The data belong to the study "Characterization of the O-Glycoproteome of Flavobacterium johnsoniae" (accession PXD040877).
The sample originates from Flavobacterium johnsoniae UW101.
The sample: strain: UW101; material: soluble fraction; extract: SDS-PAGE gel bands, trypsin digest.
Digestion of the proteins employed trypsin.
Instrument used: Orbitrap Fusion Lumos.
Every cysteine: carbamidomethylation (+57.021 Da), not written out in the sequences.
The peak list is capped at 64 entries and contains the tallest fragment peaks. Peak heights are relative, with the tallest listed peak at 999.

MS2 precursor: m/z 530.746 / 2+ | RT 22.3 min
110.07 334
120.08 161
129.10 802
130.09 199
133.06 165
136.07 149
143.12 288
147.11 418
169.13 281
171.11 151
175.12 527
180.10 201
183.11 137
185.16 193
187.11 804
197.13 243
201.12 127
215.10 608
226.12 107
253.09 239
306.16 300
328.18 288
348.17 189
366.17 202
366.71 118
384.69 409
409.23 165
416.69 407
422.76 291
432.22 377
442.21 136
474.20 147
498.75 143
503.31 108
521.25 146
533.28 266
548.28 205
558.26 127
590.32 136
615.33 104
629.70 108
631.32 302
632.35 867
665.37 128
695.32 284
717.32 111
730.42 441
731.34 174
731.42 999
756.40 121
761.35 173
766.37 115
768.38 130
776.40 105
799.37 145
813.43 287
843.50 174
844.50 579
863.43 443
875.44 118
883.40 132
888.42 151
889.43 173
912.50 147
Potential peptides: {"IDHM(ox)LEMR": "99%"}
Molecular formula: C43H73N13O14S2; Theoretical neutral mass: 1059.4841 Da; Share of listed intensity explained: 24%; Cleavages seen: 6 of 7; Protein match: Glutamate dehydrogenase (Fjoh_0708, A5FM33); Position in protein: 277-284; Organism: Flavobacterium johnsoniae; Precursor neutral mass: 1059.477 Da; Residues whose order the peaks leave open: L5-E6
What each peak is:
mz,ion
175.12,y1
306.16,y2
548.28,y4
695.32,y5
348.17,y5^2+
416.69,y6^2+
474.20,y7^2+
366.17,b3
631.32,y5-CH4SO
768.38,y6-CH4SO
384.69,y6-CH4SO^2+
883.40,y7-CH4SO
442.21,y7-CH4SO^2+
201.12,a2
498.75,p-CH4SO^2+
110.07,imm. H